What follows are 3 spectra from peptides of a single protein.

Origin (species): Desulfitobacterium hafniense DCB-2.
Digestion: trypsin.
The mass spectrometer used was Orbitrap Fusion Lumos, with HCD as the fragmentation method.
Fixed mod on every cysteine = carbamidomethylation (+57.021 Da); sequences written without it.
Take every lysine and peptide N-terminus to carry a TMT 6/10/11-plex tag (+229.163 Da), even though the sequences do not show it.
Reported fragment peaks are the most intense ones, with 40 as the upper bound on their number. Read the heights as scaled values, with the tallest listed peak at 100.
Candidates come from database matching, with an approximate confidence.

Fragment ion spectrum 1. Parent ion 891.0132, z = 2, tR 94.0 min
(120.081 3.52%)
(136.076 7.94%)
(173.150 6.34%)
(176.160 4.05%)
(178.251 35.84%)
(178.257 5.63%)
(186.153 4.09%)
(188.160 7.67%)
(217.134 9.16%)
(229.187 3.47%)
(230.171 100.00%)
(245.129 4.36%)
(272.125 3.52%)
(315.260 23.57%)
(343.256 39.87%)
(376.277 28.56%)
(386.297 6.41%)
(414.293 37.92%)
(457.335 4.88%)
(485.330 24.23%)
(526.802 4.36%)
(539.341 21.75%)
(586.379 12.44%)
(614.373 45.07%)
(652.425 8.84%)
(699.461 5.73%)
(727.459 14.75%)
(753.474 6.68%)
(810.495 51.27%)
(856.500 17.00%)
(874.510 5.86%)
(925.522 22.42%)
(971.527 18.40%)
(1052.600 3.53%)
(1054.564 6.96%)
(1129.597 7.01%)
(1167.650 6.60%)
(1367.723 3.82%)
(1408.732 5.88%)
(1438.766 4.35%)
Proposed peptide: LAAELEN[Deamidated]GTLYK, probability 0.99
Annotated peaks: intact tag (230.171), y5 (810.495), b4 (614.373), b1 (343.256), b2 (414.293), y1 (376.277), b3 (485.330), a1 (315.260), y6 (925.522), y2 (539.341), b7 (971.527), b6 (856.500), b5 (727.459), a4 (586.379), y3 (652.425), imm Y (136.076), b9 (1129.597), y7 (1054.564), y4 (753.474), y8 (1167.650), a2 (386.297), a5 (699.461), a3 (457.335), y11 (1438.766), y10 (1367.723), internal AAE (272.125)

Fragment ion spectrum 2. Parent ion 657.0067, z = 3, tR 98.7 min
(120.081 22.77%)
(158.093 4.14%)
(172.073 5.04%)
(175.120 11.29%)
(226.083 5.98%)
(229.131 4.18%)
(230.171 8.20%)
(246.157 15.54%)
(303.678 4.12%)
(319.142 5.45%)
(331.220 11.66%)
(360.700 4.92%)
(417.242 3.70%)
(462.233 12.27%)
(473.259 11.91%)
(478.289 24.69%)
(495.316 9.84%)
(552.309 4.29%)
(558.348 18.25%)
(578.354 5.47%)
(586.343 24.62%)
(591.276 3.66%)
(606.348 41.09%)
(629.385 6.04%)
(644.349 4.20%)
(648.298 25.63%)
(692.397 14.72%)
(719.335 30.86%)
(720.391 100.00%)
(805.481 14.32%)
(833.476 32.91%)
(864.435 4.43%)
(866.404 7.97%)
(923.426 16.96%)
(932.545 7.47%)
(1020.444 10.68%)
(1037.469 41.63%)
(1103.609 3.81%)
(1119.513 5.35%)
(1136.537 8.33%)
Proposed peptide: TFQNLVNGFAGESQ[Deamidated]AR, probability 0.98
Annotated peaks: b4 (720.391), y10 (1037.469), b3 (606.348), b5 (833.476), y7 (719.335), y6 (648.298), b2 (478.289), imm F (120.081), y9 (923.426), y2 (246.157), a4 (692.397), a5 (805.481), y4 (462.233), b1 (331.220), y1 (175.120), y10-NH3 (1020.444), y11 (1136.537), intact tag (230.171), y8 (866.404), b6 (932.545), a3 (578.354), internal NGF (319.142), y11-NH3 (1119.513), internal NG (172.073), y2-NH3 (229.131), y1-NH3 (158.093), b8 (1103.609), y5 (591.276)

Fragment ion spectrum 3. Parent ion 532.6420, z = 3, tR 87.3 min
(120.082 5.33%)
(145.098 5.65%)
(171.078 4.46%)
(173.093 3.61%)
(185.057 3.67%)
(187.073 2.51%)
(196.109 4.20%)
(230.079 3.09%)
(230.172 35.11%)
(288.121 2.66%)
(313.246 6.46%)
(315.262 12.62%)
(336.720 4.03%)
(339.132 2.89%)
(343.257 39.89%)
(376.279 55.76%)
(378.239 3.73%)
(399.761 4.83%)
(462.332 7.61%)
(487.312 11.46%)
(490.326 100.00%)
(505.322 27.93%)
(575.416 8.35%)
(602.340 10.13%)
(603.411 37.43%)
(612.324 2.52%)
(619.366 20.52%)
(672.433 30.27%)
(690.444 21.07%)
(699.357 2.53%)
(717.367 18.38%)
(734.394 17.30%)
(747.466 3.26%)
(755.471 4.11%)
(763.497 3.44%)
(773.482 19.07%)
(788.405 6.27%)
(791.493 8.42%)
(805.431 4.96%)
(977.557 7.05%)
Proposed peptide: IFISTADNEK, probability 0.99
Annotated peaks: b2 (490.326), y1 (376.279), b1 (343.257), b3 (603.411), intact tag (230.172), b4-H2O (672.433), y2 (505.322), b4 (690.444), y3 (619.366), b5-H2O (773.482), y4-NH3 (717.367), y4 (734.394), a1 (315.262), y2-H2O (487.312), y3-NH3 (602.340), b5 (791.493), a3 (575.416), a2 (462.332), b7 (977.557), y5-NH3 (788.405), internal TA-CO (145.098), imm F (120.082), y5 (805.431), internal TA (173.093), a5 (763.497), internal DN (230.079), internal TAD (288.121), internal AD (187.073)

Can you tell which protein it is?
Rubrerythrin (Dhaf_0382, B8G1S6).

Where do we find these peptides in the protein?
TFQNLVNGFAGESQAR (8-23), IFISTADNEK (44-53), LAAELENGTLYK (141-152).

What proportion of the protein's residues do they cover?
38 out of 194 residues (20%).